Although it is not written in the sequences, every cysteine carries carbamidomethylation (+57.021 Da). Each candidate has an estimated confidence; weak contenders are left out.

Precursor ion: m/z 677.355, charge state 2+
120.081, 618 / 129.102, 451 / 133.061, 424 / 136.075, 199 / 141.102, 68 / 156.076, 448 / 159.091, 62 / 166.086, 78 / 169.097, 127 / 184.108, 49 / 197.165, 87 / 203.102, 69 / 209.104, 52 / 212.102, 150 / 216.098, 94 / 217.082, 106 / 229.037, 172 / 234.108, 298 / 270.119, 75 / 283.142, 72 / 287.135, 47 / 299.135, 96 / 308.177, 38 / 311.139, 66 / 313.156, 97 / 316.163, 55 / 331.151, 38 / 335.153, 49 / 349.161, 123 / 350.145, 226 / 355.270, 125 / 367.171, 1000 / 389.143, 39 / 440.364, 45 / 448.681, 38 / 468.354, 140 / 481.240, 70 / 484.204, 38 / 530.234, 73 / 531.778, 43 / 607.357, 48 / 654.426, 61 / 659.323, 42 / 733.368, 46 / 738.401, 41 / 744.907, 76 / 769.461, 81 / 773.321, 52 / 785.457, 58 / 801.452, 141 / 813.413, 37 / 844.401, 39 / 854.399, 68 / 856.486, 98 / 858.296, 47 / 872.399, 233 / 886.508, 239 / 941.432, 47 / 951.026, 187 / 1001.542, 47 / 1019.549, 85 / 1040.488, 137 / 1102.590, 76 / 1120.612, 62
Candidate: KLIIWDSYTTN (99%)
Modified residues: none
Calculated mass: 1352.6976 Da
Intensity explained: 25%
Bond coverage: 8 of 10
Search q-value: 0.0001
Observed mass: 1352.695 Da
Identified fragments:
133.061  y1
234.108  y2
335.153  y3
355.270  b3
468.354  b4
654.426  b5
769.461  b6
856.486  b7
1019.549  b8
1120.612  b9
216.098  y2-H2O
217.082  y2-NH3
1001.542  b8-H2O
1102.590  b9-H2O
389.143  internal WDS
136.075  imm(Y)
159.091  imm(W)

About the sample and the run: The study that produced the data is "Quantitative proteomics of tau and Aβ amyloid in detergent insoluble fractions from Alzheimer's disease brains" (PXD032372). The sample under study is from Homo sapiens. Conditions of this sample: material: frontal cortex; clinical group: Alzheimer's disease. Protein cleavage by Lys-N. For these measurements the instrument was Orbitrap Eclipse and fragmentation was done by HCD.